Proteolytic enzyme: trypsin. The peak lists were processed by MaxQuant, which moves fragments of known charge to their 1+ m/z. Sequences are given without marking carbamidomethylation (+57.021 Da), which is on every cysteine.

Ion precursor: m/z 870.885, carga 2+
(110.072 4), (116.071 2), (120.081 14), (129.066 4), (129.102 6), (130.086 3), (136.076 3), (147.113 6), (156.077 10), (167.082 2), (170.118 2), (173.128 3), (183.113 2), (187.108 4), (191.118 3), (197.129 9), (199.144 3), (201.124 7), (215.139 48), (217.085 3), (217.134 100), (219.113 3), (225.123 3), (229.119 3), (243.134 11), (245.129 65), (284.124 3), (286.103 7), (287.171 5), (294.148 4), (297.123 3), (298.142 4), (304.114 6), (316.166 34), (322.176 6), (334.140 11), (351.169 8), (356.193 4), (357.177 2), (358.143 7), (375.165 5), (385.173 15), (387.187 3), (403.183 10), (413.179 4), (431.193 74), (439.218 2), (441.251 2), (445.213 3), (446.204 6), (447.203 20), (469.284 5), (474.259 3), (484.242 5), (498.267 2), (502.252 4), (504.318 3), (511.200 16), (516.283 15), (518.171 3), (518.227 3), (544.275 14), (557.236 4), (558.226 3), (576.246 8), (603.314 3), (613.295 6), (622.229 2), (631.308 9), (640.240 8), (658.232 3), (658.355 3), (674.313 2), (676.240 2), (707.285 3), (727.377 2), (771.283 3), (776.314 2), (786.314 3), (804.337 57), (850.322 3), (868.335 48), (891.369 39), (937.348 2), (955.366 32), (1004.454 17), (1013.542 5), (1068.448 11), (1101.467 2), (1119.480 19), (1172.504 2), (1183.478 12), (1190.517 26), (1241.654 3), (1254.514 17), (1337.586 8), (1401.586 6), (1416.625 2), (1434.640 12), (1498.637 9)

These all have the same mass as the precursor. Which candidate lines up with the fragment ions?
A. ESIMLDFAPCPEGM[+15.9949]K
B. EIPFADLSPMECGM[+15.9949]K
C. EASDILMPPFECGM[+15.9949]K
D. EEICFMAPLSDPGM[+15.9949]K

B; EIPFADLSPMECGM[+15.9949]K. Counting the matched b and y ions gives 4 for A, 14 for B, 5 for C and 3 for D.

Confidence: high
Peak identities: 147.113 -> y1, 294.148 -> y2, 351.169 -> y3, 511.200 -> y4, 640.240 -> y5, 771.283 -> y6, 868.335 -> y7, 955.366 -> y8, 1068.448 -> y9, 1183.478 -> y10, 1254.514 -> y11, 1401.586 -> y12, 1498.637 -> y13, 243.134 -> b2, 129.102 -> y1-H2O, 130.086 -> y1-NH3, 287.171 -> y3-CH4SO, 334.140 -> y3-NH3, 447.203 -> y4-CH4SO, 576.246 -> y5-CH4SO, 622.229 -> y5-H2O, 707.285 -> y6-CH4SO, 804.337 -> y7-CH4SO, 850.322 -> y7-H2O, 891.369 -> y8-CH4SO, 1004.454 -> y9-CH4SO, 1119.480 -> y10-CH4SO, 1190.517 -> y11-CH4SO, 1337.586 -> y12-CH4SO, 1434.640 -> y13-CH4SO, 225.123 -> b2-H2O, 322.176 -> b3-H2O, 215.139 -> a2, 316.166 -> internal-PFA, 358.143 -> internal-PME, 387.187 -> internal-ADLS, 431.193 -> internal-PFAD, 518.171 -> internal-PMEC, 544.275 -> internal-PFADL, 631.308 -> internal-PFADLS, 120.081 -> imm. F